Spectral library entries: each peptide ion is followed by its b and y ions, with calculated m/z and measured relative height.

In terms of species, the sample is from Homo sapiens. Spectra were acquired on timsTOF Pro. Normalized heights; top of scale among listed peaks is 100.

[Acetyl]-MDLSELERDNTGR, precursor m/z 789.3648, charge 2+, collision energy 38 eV
289.085;100 [b2] | 402.169;69 [b3] | 447.231;61 [y4]
489.201;12 [b4] | 718.359;81 [y6] | 1403.611;53 [b12]

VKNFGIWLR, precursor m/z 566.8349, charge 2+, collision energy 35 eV
342.214;49 [b3] | 474.282;36 [y3] | 587.366;29 [y4]
644.388;62 [y5] | 791.456;25 [y6] | 905.499;100 [y7]
1033.594;9 [y8]

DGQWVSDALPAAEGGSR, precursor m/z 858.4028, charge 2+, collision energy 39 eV
301.114;98 [b3] | 376.194;67 [y4] | 487.194;79 [b4]
586.262;77 [b5] | 647.311;100 [y7] | 744.363;71 [y8]
788.321;87 [b7] | 857.448;59 [y9] | 859.358;82 [b8]
928.485;98 [y10] | 972.442;78 [b9] | 1043.512;43 [y11]
1130.544;94 [y12] | 1229.612;65 [y13]

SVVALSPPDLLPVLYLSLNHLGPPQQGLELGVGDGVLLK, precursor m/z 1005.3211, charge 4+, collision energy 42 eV
286.176;72 [b3] | 357.213;69 [b4] | 470.297;42 [b5]
485.800;70 [y10(2+)] | 529.371;76 [y5] | 550.322;63 [y11(2+)]
557.329;76 [b6] | 635.374;39 [y13(2+)] | 644.398;45 [y6]
654.382;50 [b7] | 701.419;59 [y7] | 751.435;58 [b8]
800.488;41 [y8] | 811.959;100 [y16(2+)] | 857.509;78 [y9]
860.486;73 [y17(2+)] | 866.462;40 [b9] | 945.538;19 [y19(2+)]
970.593;88 [y10] | 979.546;39 [b10] | 1014.068;46 [y20(2+)]
1092.630;28 [b11] | 1099.636;43 [y11] | 1150.157;29 [b22(2+)]
1171.147;17 [y23(2+)] | 1247.209;22 [b24(2+)] | 1309.221;41 [y25(2+)]
1365.763;43 [y26(2+)] | 1403.779;6 [b27(2+)] | 1415.297;41 [y27(2+)]
1463.824;7 [y28(2+)] | 1525.858;65 [y15] | 1677.983;6 [b16]

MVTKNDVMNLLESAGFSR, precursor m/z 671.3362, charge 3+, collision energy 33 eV
345.168;50 [b6(2+)] | 409.219;48 [y3] | 460.222;11 [b8(2+)]
460.259;36 [b4] | 466.241;52 [y4] | 517.244;43 [b9(2+)]
537.278;27 [y5] | 573.786;53 [b10(2+)] | 624.310;99 [y6]
689.329;54 [b6] | 753.353;100 [y7] | 788.397;29 [b7]
840.922;30 [y15(2+)] | 866.437;39 [y8] | 891.446;50 [y16(2+)]
919.438;34 [b8] | 919.445;31 [b17(2+)] | 979.521;13 [y9]
1033.480;41 [b9] | 1093.564;51 [y10] | 1146.565;35 [b10]